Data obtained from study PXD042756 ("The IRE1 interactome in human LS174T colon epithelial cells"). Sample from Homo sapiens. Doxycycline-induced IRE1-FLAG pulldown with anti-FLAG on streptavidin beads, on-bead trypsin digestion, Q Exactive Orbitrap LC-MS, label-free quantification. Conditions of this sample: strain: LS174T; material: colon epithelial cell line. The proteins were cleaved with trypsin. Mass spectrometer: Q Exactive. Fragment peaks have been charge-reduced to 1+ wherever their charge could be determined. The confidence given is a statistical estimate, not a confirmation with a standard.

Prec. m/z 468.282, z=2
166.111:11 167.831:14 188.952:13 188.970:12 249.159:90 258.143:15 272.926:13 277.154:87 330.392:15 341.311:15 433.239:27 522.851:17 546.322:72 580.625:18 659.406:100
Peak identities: 433.239 -> y4; 546.322 -> y5 +L; 659.406 -> y6 +I; 277.154 -> b2 +LY; 258.143 -> y2-NH3; 249.159 -> a2
Assignment: LYILGTQK - medium
Measured neutral mass: 934.549 Da